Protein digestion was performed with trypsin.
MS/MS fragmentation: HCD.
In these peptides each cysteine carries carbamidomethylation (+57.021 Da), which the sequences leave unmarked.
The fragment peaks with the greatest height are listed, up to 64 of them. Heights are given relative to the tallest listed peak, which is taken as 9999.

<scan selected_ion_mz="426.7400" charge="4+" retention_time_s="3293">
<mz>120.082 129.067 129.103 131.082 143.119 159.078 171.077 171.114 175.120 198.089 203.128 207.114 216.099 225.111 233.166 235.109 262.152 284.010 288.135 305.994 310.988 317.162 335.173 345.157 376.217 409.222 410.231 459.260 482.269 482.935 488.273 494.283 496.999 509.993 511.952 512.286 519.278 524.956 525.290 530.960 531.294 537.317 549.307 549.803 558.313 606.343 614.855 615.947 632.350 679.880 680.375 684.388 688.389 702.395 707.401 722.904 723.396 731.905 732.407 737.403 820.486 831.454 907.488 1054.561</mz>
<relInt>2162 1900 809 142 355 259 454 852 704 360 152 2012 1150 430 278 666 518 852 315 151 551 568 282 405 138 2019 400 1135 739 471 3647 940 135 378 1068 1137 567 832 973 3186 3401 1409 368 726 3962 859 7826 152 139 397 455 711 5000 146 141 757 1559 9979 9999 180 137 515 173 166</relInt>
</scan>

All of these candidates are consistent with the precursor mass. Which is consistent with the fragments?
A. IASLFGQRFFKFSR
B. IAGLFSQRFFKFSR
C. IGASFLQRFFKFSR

C, IGASFLQRFFKFSR. Match counts for b and y ions: 9 for A, 11 for B and 16 for C.

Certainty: high
Labelled peaks:
120.08: immonium F
129.07: internal GA
131.08: internal AS-CO
143.12: a2
159.08: internal AS
171.11: b2
175.12: y1
198.09: internal GAS-H2O
207.11: internal SF-CO
216.10: internal GAS
235.11: internal SF
262.15: y2
409.22: y3
459.26: y10+++
488.27: y11+++
494.28: y7++
511.95: y12+++
512.29: y12+++ isotope
530.96: y13+++
531.29: y13+++ isotope
537.32: y4
549.31: y8-H2O++
549.80: y8-NH3++
558.31: y8++
606.34: y9-NH3++
614.86: y9++
679.88: y10-NH3++
684.39: y5
688.39: y10++
722.90: y11-H2O++
723.40: y11-NH3++
731.91: y11++
732.41: y11++ isotope
831.45: y6